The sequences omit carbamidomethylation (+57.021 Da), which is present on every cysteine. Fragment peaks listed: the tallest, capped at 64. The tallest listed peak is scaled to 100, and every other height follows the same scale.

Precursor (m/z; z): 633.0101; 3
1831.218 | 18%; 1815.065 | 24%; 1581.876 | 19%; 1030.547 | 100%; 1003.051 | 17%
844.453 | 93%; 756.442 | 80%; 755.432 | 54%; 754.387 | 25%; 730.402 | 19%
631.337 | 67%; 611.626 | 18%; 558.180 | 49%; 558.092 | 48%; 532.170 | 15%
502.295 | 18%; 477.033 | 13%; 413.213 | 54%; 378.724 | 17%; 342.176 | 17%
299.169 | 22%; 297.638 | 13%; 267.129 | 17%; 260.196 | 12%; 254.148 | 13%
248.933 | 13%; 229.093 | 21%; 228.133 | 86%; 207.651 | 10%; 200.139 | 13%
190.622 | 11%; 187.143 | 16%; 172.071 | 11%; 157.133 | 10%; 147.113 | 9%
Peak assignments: 1030.547 = y9 | 844.453 = y7 | 228.133 = b2 | 631.337 = y5 | 413.213 = b4 | 754.387 = b7 | 299.169 = int LNA | 229.093 = int NN | 730.402 = y6 | 502.295 = y4 | 342.176 = b3 | 200.139 = a2 | 260.196 = y2 | 147.113 = y1
Peptide candidates:
- (+43.01)-ALNALNNLSVNVENQIK [99%]
Modifications: carbamylation on the N-terminus
Error: +1.0 ppm
Bond coverage: 11 of 16
Organism: Homo sapiens

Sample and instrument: Taxonomy: Homo sapiens. Conditions of this sample: strain: NB4; material: cells; medium: RPMI-1640; method: label-free nanoLC-MS/MS, Q Exactive, Top10 HCD. For digestion, trypsin was used. Fragmentation = HCD.